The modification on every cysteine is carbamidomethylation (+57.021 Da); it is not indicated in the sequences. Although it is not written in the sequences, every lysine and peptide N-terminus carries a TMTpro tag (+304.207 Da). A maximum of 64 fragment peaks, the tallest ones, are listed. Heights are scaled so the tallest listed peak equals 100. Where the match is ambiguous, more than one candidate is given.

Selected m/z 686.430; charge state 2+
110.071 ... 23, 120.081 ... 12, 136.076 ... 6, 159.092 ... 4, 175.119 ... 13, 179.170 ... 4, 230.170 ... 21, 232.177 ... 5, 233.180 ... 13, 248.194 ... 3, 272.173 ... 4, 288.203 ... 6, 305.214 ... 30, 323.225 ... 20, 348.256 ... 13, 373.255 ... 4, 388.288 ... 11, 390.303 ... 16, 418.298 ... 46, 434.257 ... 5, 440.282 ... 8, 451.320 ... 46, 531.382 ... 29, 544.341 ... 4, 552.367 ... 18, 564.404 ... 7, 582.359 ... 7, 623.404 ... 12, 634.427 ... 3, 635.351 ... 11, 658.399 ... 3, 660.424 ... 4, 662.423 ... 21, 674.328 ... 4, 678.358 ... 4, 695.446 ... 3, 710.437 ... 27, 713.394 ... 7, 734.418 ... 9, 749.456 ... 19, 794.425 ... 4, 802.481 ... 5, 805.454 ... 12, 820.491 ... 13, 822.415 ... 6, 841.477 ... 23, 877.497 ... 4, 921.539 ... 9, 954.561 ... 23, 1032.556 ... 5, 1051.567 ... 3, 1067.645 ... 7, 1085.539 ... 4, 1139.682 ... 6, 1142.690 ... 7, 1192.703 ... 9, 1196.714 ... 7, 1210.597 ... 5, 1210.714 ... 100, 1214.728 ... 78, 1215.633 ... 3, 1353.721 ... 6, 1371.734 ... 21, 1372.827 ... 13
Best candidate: LLMSATK
Est. probability: 99%
Modified residues: only the fixed ones | Elemental formula: C49[13C]14H112N10[15N]4O16S | Share of listed intensity explained: 39% | Bonds covered: 6 of 6 | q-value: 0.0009 | Neutral mass: 1370.845 Da | Order not fixed by the main ion series: none
Peaks accounted for: 451.32 (y1), 418.30 (b1), 305.21 (intact tag), 531.38 (b2), 710.44 (y4), 954.56 (y6), 841.48 (y5), 662.42 (b3), 749.46 (b4), 552.37 (y2), 390.30 (a1), 820.49 (b5), 623.40 (y3), 921.54 (b6), 802.48 (b5-H2O), 634.43 (a3)

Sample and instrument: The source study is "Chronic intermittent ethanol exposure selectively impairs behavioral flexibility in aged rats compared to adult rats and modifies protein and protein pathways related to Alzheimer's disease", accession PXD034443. Derived from Rattus norvegicus. Recorded for this sample: material: hippocampus; time: aged (70 weeks old at start); tmt mix: ethanol gavage and water gavage rats; fraction: 23. The proteins underwent trypsin digestion. The peptides were measured on Q Exactive HF.